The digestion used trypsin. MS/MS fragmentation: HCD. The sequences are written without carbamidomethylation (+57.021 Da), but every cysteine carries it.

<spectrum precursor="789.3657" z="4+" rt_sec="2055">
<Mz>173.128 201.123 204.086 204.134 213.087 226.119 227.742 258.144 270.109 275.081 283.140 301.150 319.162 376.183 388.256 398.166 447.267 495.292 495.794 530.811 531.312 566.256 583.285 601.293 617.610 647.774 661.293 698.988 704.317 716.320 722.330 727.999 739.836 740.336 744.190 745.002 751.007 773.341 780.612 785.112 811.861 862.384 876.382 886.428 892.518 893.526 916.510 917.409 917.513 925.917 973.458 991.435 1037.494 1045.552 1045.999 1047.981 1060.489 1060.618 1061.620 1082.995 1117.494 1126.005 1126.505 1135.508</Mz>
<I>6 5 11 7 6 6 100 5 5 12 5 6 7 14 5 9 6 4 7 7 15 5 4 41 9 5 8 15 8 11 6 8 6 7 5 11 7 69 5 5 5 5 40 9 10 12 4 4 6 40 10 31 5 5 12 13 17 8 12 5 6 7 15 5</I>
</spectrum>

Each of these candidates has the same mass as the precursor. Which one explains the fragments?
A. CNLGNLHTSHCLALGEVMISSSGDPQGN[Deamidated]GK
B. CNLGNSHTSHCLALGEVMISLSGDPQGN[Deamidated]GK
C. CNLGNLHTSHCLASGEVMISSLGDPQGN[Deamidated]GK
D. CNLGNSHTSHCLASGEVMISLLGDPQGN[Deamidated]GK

Selected: C, CNLGNLHTSHCLASGEVMISSLGDPQGN[Deamidated]GK. Compare the matched b and y ions: 11 for A, 19 for B, 23 for C and 9 for D.

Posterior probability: 98%
Peak labels:
mz,ion
173.128,int IS-28
201.123,int IS
204.134,y2
213.087,int DP
226.119,int PQ
258.144,int SLG
270.109,int GDP
275.081,b2
283.140,int PQG
301.150,y6^2
319.162,y3
376.183,y4
398.166,int GDPQ
601.293,y6
617.610,b17^3
647.774,b11^2
661.293,b18^3
698.988,b19^3
704.317,b12^2
716.320,y7
727.999,b20^3
739.836,b13^2
740.336,b13^2 iso1
773.341,y8
785.112,prec-17^4
811.861,b15^2
876.382,b16^2
886.428,y9
917.409,b17-17^2
925.917,b17^2
973.458,y10
991.435,b18^2
1047.981,b19^2
1060.489,y11
1126.005,b21-18^2
1126.505,b21-17^2